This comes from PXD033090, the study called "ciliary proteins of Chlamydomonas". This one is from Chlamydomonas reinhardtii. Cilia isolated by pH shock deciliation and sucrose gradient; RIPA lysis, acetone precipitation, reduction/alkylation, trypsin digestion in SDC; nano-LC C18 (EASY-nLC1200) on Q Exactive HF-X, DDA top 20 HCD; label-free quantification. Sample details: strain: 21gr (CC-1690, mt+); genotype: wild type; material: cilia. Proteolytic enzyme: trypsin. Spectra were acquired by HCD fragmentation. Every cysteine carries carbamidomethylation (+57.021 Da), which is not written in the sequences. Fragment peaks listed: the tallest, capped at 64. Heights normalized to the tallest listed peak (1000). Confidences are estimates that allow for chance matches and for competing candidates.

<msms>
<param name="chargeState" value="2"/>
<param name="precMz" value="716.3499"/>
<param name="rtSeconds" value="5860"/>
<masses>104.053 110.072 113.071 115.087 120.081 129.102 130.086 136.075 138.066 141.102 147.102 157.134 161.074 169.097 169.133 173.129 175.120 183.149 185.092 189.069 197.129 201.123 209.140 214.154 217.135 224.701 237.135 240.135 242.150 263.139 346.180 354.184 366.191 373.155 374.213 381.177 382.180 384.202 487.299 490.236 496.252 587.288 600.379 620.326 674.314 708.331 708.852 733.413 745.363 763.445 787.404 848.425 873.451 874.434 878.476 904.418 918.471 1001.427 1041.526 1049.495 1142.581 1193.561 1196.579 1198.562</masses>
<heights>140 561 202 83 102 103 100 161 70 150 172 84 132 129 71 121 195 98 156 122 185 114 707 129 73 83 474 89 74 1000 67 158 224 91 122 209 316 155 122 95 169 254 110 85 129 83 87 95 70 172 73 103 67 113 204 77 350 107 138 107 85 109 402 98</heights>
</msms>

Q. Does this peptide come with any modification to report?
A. None to report.

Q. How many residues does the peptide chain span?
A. The peptide has 12 residues.

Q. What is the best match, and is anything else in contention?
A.
1) GMTTYDYIIAQR - 99%

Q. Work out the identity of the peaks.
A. 175.120 = y1 +R; 374.213 = y3 +AQ; 487.299 = y4 +I; 600.379 = y5 +I; 763.445 = y6 +Y; 878.476 = y7 +D; 1041.526 = y8 +Y; 1142.581 = y9 +T; 189.069 = b2 +GM; 373.155 = b4-H2O; 161.074 = a2; 104.053 = M immonium; 136.075 = Y immonium

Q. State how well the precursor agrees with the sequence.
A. Calculated m/z 716.3505 implies an error of -0.8 ppm.

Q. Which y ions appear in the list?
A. y1, y3, y4, y5, y6, y7, y8 and y9.

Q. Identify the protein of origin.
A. S-acyltransferase (CHLRE_10g429600v5, A0A2K3D9R9), residues 207 to 218.